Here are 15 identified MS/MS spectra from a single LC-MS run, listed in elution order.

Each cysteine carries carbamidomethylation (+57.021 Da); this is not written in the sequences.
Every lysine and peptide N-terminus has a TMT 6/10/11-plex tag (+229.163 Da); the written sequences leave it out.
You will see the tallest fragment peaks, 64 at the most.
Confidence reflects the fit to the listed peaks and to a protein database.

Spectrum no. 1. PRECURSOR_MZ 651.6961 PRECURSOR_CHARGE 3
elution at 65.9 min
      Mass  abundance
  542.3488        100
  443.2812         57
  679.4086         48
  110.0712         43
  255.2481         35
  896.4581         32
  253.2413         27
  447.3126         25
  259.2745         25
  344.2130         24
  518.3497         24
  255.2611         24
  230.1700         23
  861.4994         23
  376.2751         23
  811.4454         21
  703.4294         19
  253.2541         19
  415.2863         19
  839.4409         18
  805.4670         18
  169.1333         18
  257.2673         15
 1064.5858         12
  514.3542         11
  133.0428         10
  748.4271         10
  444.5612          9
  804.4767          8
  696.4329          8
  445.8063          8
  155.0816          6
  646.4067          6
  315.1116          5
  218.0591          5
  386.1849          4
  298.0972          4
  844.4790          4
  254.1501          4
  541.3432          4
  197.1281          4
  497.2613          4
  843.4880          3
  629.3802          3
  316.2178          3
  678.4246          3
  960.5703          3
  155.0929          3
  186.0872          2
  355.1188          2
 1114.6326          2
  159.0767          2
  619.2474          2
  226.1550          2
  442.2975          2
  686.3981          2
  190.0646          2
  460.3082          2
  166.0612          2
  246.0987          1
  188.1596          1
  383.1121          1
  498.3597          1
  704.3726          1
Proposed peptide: NVVHCGPVGTGQAAK
Certainty: high
Not ruled out: none found
Annotation: immonium H = 110.0712, immonium C(cam) = 133.0428, GP internal = 155.0816, GT internal = 159.0767, PV-28 internal = 169.1333, GQ internal = 186.0872, CG-28 internal = 190.0646, PV internal = 197.1281, CG internal = 218.0591, tag ion = 230.1700, GPV internal = 254.1501, HC internal = 298.0972, CGP internal = 315.1116, a1 = 316.2178, b1 = 344.2130, HCG internal = 355.1188, y1 = 376.2751, a2 = 415.2863, b2 = 443.2812, y2 = 447.3126, b7(2+) = 497.2613, a3 = 514.3542, y3 = 518.3497, b3 = 542.3488, y4-17 = 629.3802, y4 = 646.4067, b4 = 679.4086, y5-17 = 686.3981, y5 = 703.4294, y6 = 804.4767, a5 = 811.4454, b5 = 839.4409, y7-18 = 843.4880, y7-17 = 844.4790, y7 = 861.4994, b6 = 896.4581, y8 = 960.5703, y10 = 1114.6326

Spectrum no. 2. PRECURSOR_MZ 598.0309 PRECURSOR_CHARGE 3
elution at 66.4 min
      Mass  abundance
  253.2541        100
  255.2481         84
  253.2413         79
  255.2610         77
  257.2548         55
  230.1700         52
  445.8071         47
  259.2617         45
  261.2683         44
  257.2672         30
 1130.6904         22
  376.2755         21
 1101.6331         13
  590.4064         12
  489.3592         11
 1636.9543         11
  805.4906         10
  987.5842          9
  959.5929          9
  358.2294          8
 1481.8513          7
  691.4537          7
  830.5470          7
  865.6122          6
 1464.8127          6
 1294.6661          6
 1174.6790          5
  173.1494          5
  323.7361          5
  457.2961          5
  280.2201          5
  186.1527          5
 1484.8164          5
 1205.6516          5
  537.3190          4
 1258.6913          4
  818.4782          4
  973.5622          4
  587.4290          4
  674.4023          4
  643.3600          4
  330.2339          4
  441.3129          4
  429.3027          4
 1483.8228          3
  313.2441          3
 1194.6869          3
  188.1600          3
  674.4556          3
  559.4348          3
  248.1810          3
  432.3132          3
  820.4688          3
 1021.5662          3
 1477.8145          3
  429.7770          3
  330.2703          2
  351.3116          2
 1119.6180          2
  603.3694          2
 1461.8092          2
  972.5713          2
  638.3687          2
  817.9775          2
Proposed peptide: KSPSENTTLK
Certainty: fairly high
Not ruled out: none found
Annotation: tag ion = 230.1700, y1 = 376.2755, b4(2+) = 429.7770, y2 = 489.3592, a1 = 559.4348, b1 = 587.4290, y3 = 590.4064, b8-18(2+) = 643.3600, b2 = 674.4556, y4 = 691.4537, y5 = 805.4906, a5 = 959.5929, b5 = 987.5842, y7 = 1021.5662, b6 = 1101.6331, y9 = 1205.6516

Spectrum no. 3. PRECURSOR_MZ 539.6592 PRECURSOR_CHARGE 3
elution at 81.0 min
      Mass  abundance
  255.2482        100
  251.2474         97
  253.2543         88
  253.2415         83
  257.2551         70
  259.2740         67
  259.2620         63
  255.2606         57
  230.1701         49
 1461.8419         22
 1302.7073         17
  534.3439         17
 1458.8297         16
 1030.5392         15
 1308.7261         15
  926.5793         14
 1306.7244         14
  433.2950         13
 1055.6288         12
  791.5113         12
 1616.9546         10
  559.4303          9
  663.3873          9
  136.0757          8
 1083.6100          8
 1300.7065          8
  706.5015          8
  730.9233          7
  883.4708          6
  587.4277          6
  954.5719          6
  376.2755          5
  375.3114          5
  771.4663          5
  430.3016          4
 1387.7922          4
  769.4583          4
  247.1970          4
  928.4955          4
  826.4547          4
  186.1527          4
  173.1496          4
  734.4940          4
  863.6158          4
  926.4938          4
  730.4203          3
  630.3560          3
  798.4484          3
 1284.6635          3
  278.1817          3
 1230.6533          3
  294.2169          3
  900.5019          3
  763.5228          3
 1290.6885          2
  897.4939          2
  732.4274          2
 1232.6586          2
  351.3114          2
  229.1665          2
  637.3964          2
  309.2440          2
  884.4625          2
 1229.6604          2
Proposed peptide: KFGYETGK
Certainty: fairly high
Not ruled out: none found
Annotation: immonium Y = 136.0757, tag ion = 230.1701, b1(2+) = 294.2169, y1 = 376.2755, y2 = 433.2950, y3 = 534.3439, a1 = 559.4303, b1 = 587.4277, y4 = 663.3873, a2 = 706.5015, b2 = 734.4940, a3 = 763.5228, b3 = 791.5113, y5 = 826.4547, y6 = 883.4708, a4 = 926.5793, b4 = 954.5719, y7 = 1030.5392, p = 1616.9546

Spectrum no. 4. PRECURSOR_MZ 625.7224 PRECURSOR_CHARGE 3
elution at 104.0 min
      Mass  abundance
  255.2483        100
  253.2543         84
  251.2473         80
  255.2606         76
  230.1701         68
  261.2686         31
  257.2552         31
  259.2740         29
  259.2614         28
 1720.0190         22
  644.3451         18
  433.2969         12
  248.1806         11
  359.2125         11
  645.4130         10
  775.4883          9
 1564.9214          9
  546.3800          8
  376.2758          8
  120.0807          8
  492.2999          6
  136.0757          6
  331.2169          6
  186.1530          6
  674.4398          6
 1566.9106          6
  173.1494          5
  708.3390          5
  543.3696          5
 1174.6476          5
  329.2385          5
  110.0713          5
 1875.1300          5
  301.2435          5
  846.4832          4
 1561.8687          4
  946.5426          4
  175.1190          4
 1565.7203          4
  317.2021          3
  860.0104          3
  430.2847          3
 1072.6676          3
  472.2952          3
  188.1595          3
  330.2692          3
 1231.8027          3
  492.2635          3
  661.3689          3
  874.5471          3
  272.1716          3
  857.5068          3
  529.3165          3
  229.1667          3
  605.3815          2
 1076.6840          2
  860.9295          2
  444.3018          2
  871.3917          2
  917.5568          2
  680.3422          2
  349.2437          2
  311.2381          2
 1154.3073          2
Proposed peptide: ELGDKVTQLGK
Certainty: fairly high
Not ruled out: none found
Annotation: tag ion = 230.1701, a1 = 331.2169, b1 = 359.2125, y1 = 376.2758, y2 = 433.2969, a2 = 444.3018, b2 = 472.2952, b5-18(2+) = 492.2999, b3 = 529.3165, y3 = 546.3800, b4 = 644.3451, y4 = 674.4398, y5 = 775.4883, y6 = 874.5471, y7 = 1231.8027

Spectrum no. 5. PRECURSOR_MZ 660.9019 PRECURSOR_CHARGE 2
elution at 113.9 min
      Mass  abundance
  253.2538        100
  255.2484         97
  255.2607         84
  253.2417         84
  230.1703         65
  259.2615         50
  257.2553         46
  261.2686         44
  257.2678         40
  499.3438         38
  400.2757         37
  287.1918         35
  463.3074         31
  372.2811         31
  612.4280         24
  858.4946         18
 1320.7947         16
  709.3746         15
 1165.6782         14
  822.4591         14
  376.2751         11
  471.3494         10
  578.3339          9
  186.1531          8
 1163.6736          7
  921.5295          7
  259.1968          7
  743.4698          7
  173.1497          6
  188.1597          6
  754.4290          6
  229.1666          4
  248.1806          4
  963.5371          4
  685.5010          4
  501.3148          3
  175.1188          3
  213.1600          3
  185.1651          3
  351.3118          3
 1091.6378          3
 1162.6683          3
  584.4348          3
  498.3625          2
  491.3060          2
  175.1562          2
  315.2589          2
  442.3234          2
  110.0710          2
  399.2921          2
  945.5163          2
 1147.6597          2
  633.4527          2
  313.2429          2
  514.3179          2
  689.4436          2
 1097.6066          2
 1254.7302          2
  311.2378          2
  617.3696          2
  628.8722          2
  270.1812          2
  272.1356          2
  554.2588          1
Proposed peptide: GIVLMDSK
Certainty: high
Not ruled out: none found
Annotation: tag ion = 230.1703, a1 = 259.1968, b1 = 287.1918, a2 = 372.2811, y1 = 376.2751, b2 = 400.2757, y2 = 463.3074, a3 = 471.3494, b3 = 499.3438, y3 = 578.3339, a4 = 584.4348, b4 = 612.4280, y4 = 709.3746, b5 = 743.4698, y5 = 822.4591, b6 = 858.4946, y6 = 921.5295, p = 1320.7947

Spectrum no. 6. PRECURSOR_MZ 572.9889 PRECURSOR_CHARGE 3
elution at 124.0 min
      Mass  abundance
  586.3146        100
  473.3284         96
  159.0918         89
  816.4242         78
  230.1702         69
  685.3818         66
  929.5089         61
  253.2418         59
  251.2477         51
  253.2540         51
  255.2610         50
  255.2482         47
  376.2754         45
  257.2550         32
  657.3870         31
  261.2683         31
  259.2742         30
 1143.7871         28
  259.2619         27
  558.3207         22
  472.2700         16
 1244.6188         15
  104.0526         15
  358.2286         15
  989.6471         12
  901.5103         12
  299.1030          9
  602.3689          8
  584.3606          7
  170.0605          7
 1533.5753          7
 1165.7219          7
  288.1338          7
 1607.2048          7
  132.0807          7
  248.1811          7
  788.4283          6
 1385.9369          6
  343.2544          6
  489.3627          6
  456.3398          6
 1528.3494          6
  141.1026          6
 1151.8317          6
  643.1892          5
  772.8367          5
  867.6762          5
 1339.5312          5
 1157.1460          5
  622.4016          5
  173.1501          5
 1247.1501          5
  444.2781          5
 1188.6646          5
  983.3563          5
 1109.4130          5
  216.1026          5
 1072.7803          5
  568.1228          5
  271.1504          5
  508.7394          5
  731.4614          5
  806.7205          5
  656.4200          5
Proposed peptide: QNNVMLWEPK
Certainty: high
Not ruled out: none found
Annotation: immonium M = 104.0526, immonium W = 159.0918, tag ion = 230.1702, b1 = 358.2286, y1 = 376.2754, a2 = 444.2781, b2 = 472.2700, y2 = 473.3284, a3 = 558.3207, y3-18 = 584.3606, b3 = 586.3146, y3 = 602.3689, a4 = 657.3870, b4 = 685.3818, a5 = 788.4283, b5 = 816.4242, a6 = 901.5103, b6 = 929.5089, b8 = 1244.6188

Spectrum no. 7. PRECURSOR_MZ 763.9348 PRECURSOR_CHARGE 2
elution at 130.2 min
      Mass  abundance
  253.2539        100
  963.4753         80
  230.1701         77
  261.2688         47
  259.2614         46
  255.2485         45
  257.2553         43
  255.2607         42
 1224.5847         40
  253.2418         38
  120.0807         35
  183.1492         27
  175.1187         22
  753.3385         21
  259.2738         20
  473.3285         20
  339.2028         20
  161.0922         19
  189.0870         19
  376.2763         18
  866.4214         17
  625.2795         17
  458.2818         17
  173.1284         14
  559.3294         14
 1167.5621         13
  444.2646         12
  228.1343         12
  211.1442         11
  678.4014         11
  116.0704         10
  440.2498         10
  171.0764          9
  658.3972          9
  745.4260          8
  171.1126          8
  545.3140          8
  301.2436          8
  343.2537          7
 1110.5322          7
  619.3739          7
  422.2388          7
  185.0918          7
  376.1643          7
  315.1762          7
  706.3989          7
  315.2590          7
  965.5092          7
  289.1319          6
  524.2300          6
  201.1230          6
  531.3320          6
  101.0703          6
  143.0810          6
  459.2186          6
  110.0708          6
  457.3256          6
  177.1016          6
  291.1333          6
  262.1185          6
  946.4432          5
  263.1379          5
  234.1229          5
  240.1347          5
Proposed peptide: VDTLSYGWK
Certainty: fairly high
Not ruled out: none found
Annotation: tag ion = 230.1701, a1 = 301.2436, y1 = 376.2763, b2 = 444.2646, b3 = 545.3140, y3 = 619.3739, b4 = 658.3972, b5 = 745.4260, b7 = 965.5092

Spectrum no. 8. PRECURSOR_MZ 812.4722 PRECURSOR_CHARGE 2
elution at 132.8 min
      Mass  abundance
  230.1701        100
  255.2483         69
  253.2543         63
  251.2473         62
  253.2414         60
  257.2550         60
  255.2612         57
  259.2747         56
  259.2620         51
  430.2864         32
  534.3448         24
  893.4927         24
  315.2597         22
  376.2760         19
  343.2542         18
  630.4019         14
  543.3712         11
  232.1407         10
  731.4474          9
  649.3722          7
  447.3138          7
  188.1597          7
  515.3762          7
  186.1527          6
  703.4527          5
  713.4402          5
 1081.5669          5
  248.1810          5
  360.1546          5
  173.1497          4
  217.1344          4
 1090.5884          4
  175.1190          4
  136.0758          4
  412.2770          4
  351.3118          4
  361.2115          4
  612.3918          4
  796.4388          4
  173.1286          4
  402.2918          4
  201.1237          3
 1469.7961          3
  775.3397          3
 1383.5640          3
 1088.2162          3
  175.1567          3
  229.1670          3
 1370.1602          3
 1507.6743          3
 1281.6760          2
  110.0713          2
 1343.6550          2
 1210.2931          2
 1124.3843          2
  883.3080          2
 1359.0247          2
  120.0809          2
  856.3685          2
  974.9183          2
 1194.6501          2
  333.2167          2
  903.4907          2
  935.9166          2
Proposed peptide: ISISTPFDSAK
Certainty: high
Not ruled out: none found
Annotation: immonium F = 120.0809, tag ion = 230.1701, a1 = 315.2597, b1 = 343.2542, PFD internal = 360.1546, y1 = 376.2760, a2 = 402.2918, b2-18 = 412.2770, b2 = 430.2864, y2 = 447.3138, a3 = 515.3762, y3 = 534.3448, b3 = 543.3712, b4-18 = 612.3918, b4 = 630.4019, y4 = 649.3722, a5 = 703.4527, b5-18 = 713.4402, b5 = 731.4474, y5 = 796.4388, y6 = 893.4927, y8 = 1081.5669, b8 = 1090.5884, y9 = 1194.6501

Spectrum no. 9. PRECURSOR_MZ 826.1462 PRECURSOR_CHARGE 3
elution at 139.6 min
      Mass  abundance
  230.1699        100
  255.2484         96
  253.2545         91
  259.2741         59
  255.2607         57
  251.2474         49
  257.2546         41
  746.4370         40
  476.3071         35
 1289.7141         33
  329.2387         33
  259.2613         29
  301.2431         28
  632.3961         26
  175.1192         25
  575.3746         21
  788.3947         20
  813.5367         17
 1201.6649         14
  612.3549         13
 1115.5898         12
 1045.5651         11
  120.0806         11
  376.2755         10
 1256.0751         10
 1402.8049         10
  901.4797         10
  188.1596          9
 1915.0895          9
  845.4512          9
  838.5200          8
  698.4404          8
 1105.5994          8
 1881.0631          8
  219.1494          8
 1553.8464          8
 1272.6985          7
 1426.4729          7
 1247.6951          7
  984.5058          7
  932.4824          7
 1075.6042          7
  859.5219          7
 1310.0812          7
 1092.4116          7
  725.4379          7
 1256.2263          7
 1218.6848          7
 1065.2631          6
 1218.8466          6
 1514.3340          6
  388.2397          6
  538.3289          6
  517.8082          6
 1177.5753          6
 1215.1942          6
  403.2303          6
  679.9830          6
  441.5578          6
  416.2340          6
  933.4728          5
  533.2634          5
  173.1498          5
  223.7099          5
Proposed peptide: VFVGNLNTIAISKEEVER
Certainty: high
Not ruled out: none found
Annotation: immonium F = 120.0806, y1 = 175.1192, tag ion = 230.1699, a1 = 301.2431, b1 = 329.2387, y3 = 403.2303, b2 = 476.3071, b3 = 575.3746, b4 = 632.3961, b5 = 746.4370, b6 = 859.5219, y7 = 1105.5994, y8-17 = 1201.6649, y8 = 1218.6848, y9-17 = 1272.6985, y9 = 1289.7141, y10 = 1402.8049

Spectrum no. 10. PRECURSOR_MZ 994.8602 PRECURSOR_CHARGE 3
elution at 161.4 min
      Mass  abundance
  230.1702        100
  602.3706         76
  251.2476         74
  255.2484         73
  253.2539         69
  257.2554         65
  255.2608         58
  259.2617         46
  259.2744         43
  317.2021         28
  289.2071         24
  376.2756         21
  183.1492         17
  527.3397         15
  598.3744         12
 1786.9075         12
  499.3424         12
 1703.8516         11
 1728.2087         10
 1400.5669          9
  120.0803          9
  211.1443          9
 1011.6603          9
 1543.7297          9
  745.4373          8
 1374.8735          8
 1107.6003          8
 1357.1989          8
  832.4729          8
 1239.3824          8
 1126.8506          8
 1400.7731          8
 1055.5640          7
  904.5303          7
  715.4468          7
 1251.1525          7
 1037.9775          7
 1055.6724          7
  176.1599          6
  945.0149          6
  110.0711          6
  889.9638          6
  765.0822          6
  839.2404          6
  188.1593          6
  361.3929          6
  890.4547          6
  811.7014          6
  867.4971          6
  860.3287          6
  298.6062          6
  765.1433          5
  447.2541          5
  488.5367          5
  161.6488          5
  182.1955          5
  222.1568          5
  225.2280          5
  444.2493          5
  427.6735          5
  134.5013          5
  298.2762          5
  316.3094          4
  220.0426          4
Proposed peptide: SPLAFSFQDGRIEELCTSIPEK
Certainty: fairly high
Not ruled out: none found
Annotation: immonium F = 120.0803, tag ion = 230.1702, a1 = 289.2071, b1 = 317.2021, y1 = 376.2756, a3 = 499.3424, b3 = 527.3397, b4 = 598.3744, y3 = 602.3706, y4 = 715.4468, b5 = 745.4373, b6 = 832.4729, b8 = 1107.6003

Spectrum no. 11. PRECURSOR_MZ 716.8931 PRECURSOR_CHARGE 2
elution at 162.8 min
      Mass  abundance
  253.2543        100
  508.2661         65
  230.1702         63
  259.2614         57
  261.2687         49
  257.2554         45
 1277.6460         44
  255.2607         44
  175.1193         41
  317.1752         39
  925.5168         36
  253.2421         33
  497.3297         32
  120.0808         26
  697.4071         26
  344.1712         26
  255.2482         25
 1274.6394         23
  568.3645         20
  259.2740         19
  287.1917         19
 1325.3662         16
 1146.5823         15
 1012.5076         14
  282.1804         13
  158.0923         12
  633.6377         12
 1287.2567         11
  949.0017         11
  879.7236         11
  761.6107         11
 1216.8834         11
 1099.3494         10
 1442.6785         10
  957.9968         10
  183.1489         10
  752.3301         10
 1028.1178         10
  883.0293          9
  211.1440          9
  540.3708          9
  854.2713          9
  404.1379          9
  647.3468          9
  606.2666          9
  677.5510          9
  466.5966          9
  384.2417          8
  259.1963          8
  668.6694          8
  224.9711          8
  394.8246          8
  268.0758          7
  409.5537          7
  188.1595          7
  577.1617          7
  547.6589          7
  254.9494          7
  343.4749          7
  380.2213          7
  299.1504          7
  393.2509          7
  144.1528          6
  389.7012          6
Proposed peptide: GPLAEIDFWR
Certainty: high
Not ruled out: none found
Annotation: immonium F = 120.0808, y1-17 = 158.0923, y1 = 175.1193, tag ion = 230.1702, a1 = 259.1963, PLA internal = 282.1804, b1 = 287.1917, y2-17 = 344.1712, b2 = 384.2417, b3 = 497.3297, y3 = 508.2661, a4 = 540.3708, b4 = 568.3645, y4-17 = 606.2666, b5 = 697.4071, b7 = 925.5168, y9 = 1146.5823

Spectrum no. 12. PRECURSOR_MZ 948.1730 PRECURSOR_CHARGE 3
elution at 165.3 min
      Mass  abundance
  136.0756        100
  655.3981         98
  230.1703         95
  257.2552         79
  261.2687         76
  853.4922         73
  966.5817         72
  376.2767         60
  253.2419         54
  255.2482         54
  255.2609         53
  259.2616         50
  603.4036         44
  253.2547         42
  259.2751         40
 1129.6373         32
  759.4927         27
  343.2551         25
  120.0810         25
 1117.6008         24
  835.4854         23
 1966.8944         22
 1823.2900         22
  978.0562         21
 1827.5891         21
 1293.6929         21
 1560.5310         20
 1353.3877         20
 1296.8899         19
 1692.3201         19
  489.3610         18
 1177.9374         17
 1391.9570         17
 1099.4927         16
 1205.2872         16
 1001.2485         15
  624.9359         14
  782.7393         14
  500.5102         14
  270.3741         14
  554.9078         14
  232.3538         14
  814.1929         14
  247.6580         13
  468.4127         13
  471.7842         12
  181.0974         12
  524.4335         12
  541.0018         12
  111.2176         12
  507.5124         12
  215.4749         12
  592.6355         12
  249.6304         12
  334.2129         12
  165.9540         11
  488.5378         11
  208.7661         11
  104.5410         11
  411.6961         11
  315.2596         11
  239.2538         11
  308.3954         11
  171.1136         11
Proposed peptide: IGPGTPTLYYFTNAENDGVNIK
Certainty: fairly high
Not ruled out: none found
Annotation: immonium F = 120.0810, immonium Y = 136.0756, tag ion = 230.1703, a1 = 315.2596, b1 = 343.2551, y1 = 376.2767, y2 = 489.3610, y3 = 603.4036, b5 = 655.3981, y5 = 759.4927, b7-18 = 835.4854, b7 = 853.4922, b8 = 966.5817, y8 = 1117.6008, b9 = 1129.6373

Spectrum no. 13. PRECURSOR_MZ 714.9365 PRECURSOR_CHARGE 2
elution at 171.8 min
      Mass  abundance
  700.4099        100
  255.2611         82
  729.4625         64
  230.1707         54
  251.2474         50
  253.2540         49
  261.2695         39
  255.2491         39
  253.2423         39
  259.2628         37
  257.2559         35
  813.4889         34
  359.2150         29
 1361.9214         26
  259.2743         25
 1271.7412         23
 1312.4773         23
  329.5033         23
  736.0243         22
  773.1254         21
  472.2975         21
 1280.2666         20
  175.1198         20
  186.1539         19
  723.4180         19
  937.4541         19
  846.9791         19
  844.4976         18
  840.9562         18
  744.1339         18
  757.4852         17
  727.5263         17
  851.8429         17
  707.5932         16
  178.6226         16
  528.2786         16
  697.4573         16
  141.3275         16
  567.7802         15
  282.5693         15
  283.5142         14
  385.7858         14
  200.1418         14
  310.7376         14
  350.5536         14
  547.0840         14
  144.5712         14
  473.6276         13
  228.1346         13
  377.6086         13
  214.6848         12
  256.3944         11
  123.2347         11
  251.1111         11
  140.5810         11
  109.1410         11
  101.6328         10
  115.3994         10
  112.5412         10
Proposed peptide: ELLDLINITR
Certainty: high
Not ruled out: none found
Annotation: y1 = 175.1198, tag ion = 230.1707, b1 = 359.2150, b2 = 472.2975, b4 = 700.4099, y6 = 729.4625, b5 = 813.4889, y7 = 844.4976

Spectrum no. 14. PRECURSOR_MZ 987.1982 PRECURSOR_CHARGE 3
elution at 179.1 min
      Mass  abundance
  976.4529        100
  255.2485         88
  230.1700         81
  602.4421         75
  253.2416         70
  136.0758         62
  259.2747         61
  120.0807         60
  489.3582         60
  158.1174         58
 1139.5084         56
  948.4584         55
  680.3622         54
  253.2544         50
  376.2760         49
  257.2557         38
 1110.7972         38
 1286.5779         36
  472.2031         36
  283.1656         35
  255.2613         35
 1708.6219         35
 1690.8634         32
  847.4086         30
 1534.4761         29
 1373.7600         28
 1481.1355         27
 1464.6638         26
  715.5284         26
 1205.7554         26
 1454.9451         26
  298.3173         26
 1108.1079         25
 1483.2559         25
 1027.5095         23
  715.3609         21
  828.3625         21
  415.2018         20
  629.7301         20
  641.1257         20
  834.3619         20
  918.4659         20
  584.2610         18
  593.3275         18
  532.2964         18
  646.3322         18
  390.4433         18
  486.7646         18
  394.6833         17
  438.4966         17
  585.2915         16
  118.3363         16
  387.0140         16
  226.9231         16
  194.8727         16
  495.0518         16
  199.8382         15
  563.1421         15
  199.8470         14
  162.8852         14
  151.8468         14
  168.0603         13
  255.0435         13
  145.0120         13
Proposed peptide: TGSGNSNEYFFINPTSGEIILIK
Certainty: fairly high
Not ruled out: none found
Annotation: immonium F = 120.0807, immonium Y = 136.0758, tag ion = 230.1700, y1 = 376.2760, PTSGE internal = 472.2031, y2 = 489.3582, b4 = 532.2964, y3 = 602.4421, b5 = 646.3322, b6-18 = 715.3609, y4 = 715.5284, b7 = 847.4086, a8 = 948.4584, b8 = 976.4529, b9 = 1139.5084, b10 = 1286.5779

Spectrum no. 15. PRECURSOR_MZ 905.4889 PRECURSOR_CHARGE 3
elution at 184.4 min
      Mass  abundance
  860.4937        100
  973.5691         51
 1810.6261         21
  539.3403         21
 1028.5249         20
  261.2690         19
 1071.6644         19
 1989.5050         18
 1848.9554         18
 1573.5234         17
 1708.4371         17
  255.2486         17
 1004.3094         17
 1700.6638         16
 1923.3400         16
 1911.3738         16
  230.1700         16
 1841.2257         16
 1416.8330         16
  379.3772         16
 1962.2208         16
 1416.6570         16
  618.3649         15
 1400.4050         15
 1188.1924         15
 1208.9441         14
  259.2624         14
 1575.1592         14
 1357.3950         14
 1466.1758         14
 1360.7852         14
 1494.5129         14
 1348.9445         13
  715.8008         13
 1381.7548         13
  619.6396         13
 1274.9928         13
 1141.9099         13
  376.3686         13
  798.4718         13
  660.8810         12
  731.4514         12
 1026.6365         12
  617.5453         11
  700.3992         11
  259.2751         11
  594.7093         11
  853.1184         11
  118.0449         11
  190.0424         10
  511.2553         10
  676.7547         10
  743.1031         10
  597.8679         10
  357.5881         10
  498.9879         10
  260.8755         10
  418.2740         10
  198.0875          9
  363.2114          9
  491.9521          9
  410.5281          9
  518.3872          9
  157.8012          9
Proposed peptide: LTSSLELICNQVVDTCLYK
Certainty: fairly high
Not ruled out: none found
Annotation: tag ion = 230.1700, y2 = 539.3403, b4 = 618.3649, b5 = 731.4514, b6 = 860.4937, b7 = 973.5691, y6 = 1028.5249

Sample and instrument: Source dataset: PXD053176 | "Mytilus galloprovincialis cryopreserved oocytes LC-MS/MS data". The sample is from Mytilus galloprovincialis. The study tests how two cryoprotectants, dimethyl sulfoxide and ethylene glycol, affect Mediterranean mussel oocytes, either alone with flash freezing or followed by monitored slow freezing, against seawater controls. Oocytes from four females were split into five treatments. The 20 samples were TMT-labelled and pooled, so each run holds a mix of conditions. Recorded for this sample: material: oocytes; multiplexed conditions: seawater control, DMSO 1.5 M, ethylene glycol 1.5 M, each cryoprotectant with flash freezing or monitored slow freezing; fraction: 6. Digestion was done with trypsin. Note that the instrument was LTQ Orbitrap Elite.